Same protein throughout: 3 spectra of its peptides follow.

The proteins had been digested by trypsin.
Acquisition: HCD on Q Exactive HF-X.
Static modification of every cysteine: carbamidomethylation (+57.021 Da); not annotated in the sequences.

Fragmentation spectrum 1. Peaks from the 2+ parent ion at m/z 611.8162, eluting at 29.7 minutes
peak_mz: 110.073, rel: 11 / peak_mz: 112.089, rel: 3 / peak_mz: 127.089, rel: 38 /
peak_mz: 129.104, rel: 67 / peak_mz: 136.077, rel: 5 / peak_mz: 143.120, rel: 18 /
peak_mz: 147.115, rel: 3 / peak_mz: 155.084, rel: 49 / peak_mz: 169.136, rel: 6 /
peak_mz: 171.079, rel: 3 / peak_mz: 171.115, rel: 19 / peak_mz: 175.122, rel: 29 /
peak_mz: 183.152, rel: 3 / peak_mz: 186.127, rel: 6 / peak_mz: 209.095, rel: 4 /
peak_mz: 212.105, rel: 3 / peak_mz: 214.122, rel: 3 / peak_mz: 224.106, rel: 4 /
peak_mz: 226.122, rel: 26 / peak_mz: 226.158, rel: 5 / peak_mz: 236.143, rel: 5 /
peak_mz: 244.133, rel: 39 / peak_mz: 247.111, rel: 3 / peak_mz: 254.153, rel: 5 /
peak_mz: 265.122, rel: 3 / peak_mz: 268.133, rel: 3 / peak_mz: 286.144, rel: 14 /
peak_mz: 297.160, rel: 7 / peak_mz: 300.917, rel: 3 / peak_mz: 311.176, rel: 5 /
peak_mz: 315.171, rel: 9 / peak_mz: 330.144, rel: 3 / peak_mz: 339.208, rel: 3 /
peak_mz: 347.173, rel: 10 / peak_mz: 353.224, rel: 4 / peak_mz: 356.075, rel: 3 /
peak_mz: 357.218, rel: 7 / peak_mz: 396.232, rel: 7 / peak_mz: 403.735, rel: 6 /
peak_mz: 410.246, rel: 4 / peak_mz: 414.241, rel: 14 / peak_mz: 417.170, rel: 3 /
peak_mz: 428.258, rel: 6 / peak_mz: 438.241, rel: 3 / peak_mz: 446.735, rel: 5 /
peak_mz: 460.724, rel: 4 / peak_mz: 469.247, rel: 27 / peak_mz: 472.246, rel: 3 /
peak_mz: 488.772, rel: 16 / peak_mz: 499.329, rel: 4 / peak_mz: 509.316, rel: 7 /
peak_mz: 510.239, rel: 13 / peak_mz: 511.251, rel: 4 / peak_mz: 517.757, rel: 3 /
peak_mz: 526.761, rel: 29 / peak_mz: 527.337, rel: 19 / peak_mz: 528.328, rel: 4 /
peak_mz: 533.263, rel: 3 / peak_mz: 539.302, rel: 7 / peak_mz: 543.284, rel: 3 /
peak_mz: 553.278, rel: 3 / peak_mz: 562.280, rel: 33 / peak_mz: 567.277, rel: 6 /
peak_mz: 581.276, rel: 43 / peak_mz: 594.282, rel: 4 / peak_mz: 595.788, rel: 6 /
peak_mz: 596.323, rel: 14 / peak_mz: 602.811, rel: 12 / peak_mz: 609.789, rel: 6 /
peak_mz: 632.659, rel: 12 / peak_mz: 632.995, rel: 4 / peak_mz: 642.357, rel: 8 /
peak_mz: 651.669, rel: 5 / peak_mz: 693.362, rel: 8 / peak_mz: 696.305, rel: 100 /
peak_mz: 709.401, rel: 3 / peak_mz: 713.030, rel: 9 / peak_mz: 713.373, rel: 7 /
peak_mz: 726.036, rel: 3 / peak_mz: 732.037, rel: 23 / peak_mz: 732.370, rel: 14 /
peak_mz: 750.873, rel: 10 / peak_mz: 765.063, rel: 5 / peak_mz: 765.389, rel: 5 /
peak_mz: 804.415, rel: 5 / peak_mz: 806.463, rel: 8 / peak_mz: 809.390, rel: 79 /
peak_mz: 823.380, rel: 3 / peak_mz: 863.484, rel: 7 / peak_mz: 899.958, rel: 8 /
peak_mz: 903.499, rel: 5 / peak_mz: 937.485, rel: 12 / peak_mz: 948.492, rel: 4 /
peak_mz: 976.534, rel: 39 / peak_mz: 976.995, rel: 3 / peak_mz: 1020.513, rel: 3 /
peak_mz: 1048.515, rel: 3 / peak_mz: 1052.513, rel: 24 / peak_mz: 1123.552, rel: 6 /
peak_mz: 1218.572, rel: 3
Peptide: VADKIDAYGDR
Chance of being right: 0.99
Peak annotations:
imm. R-NH3 112.089
imm. Y 136.077
a2 143.120
b2 171.115
y1 175.122
int. DK 244.133
b3-H2O 268.133
b3 286.144
int. ADK 315.171
y3-NH3 330.144
y3 347.173
int. DKI 357.218
b4-H2O 396.232
b4 414.241
int. ADKI 428.258
y8(2+) 469.247
int. DKID 472.246
b5-H2O 509.316
y4 510.239
y9-H2O(2+) 517.757
y9(2+) 526.761
y10-H2O(2+) 553.278
y10(2+) 562.280
y5 581.276
precursor-H2O(2+) 602.811
b6 642.357
y6 696.305
y7 809.390
y8 937.485
a10 1020.513
b10 1048.515
y9 1052.513
y10 1123.552

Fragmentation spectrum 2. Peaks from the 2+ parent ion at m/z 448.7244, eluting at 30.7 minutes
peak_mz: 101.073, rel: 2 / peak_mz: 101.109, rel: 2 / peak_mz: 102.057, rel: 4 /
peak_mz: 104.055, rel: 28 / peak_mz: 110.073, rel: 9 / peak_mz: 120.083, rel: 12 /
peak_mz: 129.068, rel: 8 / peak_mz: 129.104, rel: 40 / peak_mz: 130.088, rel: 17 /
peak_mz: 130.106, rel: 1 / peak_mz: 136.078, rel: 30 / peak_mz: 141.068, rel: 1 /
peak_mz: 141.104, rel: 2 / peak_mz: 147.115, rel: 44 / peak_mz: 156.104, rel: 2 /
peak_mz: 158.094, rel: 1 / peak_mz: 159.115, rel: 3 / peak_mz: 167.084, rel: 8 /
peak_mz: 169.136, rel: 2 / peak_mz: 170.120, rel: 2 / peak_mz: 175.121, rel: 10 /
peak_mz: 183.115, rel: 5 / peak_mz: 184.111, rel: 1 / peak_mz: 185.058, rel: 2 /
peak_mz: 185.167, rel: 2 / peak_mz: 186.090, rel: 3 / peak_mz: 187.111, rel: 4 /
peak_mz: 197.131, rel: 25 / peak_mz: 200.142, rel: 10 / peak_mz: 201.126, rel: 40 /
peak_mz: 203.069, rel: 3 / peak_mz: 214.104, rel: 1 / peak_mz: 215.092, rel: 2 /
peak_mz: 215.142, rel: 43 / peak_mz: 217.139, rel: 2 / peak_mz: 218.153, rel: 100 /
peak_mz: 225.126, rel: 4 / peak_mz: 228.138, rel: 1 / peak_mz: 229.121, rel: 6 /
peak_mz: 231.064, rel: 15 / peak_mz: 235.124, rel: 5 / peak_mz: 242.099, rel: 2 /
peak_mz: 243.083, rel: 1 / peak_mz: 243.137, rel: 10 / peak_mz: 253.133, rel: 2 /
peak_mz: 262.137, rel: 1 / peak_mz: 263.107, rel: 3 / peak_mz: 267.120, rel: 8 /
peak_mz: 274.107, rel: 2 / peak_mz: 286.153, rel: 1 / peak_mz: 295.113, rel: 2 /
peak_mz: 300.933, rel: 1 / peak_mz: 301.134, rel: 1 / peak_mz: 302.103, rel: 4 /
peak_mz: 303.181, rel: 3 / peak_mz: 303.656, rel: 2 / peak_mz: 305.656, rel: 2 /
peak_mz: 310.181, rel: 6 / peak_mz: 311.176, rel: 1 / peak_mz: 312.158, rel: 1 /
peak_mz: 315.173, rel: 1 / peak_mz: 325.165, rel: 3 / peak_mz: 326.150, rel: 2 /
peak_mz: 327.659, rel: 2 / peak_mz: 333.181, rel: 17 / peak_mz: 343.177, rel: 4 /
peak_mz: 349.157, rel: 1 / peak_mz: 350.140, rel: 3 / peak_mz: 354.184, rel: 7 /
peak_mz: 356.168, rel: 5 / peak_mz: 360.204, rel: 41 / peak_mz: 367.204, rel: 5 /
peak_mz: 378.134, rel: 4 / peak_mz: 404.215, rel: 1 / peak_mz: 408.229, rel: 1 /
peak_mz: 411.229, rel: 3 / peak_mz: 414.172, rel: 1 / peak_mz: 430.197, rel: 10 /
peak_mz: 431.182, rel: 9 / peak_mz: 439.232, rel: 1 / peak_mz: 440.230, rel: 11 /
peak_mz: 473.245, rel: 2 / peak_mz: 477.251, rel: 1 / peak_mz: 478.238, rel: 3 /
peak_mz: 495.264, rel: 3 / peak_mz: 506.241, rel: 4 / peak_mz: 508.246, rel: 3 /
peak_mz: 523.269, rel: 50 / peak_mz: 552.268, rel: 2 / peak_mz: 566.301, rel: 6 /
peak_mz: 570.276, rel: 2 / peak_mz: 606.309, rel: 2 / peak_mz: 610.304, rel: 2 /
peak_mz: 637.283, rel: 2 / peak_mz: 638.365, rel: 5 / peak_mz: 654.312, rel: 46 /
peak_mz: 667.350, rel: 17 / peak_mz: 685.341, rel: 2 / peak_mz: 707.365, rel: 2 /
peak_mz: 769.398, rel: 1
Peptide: EIMYGQR
Chance of being right: 0.98
Peak annotations:
imm. Q 101.073
a1 102.057
imm. M 104.055
imm. Y 136.078
y1-NH3 158.094
y1 175.121
a2 215.142
b2-H2O 225.126
b2 243.137
y4(2+) 262.137
y2-NH3 286.153
y2 303.181
y5(2+) 327.659
y3-NH3 343.177
int. YGQ 349.157
b3-H2O 356.168
y3 360.204
y4-NH3 506.241
y4 523.269
y5-NH3 637.283
y5 654.312

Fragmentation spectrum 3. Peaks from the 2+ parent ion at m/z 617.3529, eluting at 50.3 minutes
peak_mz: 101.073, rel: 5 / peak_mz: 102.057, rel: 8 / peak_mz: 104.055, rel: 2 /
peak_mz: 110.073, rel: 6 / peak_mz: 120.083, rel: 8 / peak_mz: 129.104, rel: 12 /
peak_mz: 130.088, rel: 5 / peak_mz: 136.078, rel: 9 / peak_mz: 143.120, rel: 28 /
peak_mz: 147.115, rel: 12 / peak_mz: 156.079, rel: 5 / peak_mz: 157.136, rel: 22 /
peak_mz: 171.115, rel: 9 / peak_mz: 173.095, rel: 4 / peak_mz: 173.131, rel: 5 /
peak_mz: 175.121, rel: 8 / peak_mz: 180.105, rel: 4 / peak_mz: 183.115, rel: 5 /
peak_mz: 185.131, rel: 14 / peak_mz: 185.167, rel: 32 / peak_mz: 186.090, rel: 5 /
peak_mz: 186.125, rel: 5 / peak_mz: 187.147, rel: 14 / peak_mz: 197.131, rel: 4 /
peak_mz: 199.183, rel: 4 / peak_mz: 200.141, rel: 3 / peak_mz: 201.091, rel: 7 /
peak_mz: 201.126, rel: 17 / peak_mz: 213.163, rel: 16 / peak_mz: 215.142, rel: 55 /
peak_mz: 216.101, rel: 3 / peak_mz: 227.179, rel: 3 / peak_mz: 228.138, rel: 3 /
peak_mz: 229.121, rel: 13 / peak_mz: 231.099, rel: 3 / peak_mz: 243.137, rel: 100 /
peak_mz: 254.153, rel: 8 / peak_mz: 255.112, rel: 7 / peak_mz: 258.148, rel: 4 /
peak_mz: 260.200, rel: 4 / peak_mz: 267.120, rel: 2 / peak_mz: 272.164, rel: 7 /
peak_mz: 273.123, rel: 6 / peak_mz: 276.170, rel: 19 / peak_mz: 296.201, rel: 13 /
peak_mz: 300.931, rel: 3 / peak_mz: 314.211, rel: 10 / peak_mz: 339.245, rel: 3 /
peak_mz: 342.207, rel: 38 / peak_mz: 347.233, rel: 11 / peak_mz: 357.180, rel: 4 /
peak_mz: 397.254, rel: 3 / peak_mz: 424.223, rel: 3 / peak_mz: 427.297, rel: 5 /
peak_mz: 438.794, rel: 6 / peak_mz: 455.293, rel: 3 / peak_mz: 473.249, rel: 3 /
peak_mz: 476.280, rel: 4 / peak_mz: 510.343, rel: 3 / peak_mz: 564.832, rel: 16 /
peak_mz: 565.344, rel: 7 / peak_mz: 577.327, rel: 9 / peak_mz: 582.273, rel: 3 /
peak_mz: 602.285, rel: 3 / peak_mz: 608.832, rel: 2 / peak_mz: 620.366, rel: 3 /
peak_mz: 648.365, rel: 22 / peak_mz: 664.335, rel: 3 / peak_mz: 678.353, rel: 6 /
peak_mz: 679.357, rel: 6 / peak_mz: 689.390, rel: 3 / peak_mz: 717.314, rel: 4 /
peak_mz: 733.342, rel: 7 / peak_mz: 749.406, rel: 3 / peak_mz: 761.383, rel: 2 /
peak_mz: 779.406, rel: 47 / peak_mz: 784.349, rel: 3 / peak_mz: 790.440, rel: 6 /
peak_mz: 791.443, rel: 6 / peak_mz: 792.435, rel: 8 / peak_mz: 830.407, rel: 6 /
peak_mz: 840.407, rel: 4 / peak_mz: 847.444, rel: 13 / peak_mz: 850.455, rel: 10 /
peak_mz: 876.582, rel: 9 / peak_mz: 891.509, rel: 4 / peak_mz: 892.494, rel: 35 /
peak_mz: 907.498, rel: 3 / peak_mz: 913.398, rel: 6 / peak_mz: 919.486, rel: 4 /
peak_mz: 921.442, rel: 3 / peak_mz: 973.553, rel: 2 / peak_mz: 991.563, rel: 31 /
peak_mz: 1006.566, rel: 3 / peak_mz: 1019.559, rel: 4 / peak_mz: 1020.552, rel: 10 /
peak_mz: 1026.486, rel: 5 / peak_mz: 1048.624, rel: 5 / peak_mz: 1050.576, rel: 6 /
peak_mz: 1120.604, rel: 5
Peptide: LEVIMATESLK
Chance of being right: 0.99
Peak annotations:
imm. E 102.057
imm. M 104.055
y1-H2O 129.104
y1-NH3 130.088
y1 147.115
int. AT 173.095
int. SL-CO 173.131
int. SL-H2O 183.115
int. VI-CO 185.167
int. SL 201.126
int. VI 213.163
a2 215.142
int. EV 229.121
int. TE 231.099
b2 243.137
y2 260.200
a3 314.211
b3 342.207
y3 347.233
a4 427.297
b4 455.293
int. EVIM 473.249
y4 476.280
y5 577.327
precursor-NH3(2+) 608.832
y6 648.365
y7 779.406
y8 892.494
y9-H2O 973.553
y9 991.563
y10 1120.604

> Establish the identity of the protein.
Protein translocase subunit SecA (secA, A0AAW9JZ44, Carnobacterium maltaromaticum).

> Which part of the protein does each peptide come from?
VADKIDAYGDR (22-32), EIMYGQR (609-615), LEVIMATESLK (616-626).

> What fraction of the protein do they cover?
They cover 3% of the protein, 29 of its 839 residues.